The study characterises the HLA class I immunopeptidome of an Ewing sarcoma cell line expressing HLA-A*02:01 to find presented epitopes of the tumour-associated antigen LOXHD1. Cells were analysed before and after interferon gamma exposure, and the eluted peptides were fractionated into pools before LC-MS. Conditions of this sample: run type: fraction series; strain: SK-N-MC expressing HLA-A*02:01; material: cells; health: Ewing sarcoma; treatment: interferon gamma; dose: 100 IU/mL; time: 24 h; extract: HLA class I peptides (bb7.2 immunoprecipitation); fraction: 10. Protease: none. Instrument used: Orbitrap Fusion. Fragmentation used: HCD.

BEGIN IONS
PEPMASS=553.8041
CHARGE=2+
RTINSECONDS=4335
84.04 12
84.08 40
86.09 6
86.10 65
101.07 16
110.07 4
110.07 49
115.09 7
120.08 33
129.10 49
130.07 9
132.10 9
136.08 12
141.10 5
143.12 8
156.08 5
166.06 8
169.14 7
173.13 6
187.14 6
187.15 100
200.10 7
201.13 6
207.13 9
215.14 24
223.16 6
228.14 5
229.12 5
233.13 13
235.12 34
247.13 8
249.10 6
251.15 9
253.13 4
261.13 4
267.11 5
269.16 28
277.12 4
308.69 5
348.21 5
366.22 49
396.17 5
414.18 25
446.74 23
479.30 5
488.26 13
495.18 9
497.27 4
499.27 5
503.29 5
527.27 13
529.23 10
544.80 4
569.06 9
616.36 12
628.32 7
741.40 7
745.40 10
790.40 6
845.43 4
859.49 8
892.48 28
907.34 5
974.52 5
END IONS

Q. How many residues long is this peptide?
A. Residue count: 9.

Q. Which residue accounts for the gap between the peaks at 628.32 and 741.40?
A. Gap of 113.08 observed, consistent with residue mass 113.08 for leucine or isoleucine (L/I).

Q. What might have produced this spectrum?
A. TLFEHLPHI (0.99)

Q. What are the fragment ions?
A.
132.10  y1
269.16  y2
366.22  y3
479.30  y4
616.36  y5
308.69  y5++
745.40  y6
892.48  y7
446.74  y7++
503.29  y8++
215.14  b2
628.32  b5
741.40  b6
488.26  b8++
251.15  y2-H2O
348.21  y3-H2O
187.15  a2
544.80  prec-H2O++
207.13  internal-PH-CO
235.12  internal-PH
249.10  internal-EH-H2O
267.11  internal-EH
277.12  internal-FE
396.17  internal-FEH-H2O
414.18  internal-FEH
527.27  internal-LFEH
84.04  immonium E-H2O
86.10  immonium L/I
110.07  immonium H
120.08  immonium F

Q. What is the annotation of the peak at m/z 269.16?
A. The ion observed at m/z 269.16 is y2. It represents the last 2 residues (HI), charge 1+.

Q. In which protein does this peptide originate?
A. Growth factor receptor-bound protein 14 (GRB14, Q14449), residues 150 to 158.

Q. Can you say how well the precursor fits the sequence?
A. The calculated m/z is 553.8033, so the error is +1.5 ppm.

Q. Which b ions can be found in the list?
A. b2, b5, b6 and b8.